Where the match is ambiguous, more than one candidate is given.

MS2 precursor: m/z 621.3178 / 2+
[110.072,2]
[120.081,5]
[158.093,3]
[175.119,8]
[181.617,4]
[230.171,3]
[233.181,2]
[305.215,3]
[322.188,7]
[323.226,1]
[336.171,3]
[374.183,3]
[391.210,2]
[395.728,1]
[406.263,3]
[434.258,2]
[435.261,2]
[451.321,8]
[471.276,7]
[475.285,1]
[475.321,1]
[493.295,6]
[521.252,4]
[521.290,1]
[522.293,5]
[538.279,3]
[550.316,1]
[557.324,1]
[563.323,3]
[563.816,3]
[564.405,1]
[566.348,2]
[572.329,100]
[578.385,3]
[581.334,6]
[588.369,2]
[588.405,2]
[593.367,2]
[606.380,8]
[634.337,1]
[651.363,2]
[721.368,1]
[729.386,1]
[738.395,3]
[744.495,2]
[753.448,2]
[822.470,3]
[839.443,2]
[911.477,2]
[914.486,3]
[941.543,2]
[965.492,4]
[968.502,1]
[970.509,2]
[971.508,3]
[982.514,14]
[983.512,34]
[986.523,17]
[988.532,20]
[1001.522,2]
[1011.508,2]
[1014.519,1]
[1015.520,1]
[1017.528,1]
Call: [TMTpro]-TSLFS[Phospho]FR, probability 0.95
PTMs: a TMTpro tag on the N-terminus and phosphorylation on S5; Error: +2.6 ppm; Precursor neutral mass: 1240.621 Da; Stretches of unproven order: none
Ion assignments:
mz,ion
175.119,y1
322.188,y2
406.263,b1
493.295,b2
606.380,b3
753.448,b4
158.093,y1-NH3
391.210,y3-H3PO4
538.279,y4-H3PO4
651.363,y5-H3PO4
738.395,y6-H3PO4
475.285,b2-H2O
588.369,b3-H2O
822.470,b5-H3PO4
578.385,a3
572.329,p-H3PO4^2
120.081,F immonium
305.215,tag ion

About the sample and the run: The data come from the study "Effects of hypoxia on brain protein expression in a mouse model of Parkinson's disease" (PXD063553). Taxonomy: Mus musculus. The protease here was trypsin. The data were collected using HCD fragmentation.